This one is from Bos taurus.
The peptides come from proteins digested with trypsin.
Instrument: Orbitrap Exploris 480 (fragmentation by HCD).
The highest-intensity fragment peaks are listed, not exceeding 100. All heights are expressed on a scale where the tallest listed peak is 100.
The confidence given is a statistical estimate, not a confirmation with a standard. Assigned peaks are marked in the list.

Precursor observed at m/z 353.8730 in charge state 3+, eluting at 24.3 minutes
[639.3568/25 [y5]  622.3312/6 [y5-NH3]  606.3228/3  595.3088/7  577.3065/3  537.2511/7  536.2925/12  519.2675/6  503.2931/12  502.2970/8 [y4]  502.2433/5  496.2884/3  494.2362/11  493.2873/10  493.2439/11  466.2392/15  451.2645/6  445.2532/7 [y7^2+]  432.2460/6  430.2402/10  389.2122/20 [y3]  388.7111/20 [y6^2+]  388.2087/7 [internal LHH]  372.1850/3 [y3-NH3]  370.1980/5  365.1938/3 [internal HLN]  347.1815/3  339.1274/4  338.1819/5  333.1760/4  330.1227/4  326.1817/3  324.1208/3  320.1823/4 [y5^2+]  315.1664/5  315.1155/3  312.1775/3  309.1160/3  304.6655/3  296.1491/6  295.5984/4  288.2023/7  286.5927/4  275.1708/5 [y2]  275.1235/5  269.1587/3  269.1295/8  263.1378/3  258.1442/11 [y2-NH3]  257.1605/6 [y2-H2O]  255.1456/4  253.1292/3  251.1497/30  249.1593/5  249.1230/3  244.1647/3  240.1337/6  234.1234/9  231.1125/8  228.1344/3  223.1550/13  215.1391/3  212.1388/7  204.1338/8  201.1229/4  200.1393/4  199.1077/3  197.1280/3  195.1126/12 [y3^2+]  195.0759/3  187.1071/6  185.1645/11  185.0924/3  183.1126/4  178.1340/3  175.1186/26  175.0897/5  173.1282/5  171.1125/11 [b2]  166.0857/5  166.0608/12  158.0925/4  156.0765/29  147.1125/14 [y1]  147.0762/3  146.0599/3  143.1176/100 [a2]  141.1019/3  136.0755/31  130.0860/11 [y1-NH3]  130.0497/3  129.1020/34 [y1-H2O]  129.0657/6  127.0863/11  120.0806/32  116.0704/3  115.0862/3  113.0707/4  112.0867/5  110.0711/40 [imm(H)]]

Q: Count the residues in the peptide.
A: 9 residues.

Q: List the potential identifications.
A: GILHHLNQK
Confidence: very strong, 99%
Alternative assignments: none in contention